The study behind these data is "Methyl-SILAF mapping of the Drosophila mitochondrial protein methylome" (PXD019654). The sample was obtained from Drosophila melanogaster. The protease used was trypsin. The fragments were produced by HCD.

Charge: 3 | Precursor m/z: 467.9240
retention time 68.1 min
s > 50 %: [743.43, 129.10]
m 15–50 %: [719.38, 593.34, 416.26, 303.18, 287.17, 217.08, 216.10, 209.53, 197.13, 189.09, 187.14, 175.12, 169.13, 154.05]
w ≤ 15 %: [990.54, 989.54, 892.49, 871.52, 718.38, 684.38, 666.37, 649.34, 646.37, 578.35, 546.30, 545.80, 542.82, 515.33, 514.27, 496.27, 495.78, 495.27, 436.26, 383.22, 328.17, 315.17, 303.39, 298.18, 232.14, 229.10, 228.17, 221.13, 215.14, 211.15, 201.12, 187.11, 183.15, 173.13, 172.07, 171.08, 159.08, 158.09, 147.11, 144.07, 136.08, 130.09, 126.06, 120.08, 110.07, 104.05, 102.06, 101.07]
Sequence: SETGGVKPMVIAGR
Confidence: 99%
Competing matches: none found
PTMs: none
Theoretical neutral mass: 1400.7446 Da
Termini: one end was not made by the enzyme
Fragment assignments: imm. E at 102.06; imm. M at 104.05; y1-NH3 at 158.09; int. TG at 159.08; y1 at 175.12; a2 at 189.09; int. TGG at 216.10; b2 at 217.08; int. VK at 228.17; int. PM at 229.10; y2 at 232.14; y3 at 303.18; int. TGGV at 315.17; int. PMV at 328.17; y4 at 416.26; y8²⁺ at 436.26; y5 at 515.33; y11²⁺ at 542.82; y12²⁺ at 593.34; y6 at 646.37; y7 at 743.43; y8 at 871.52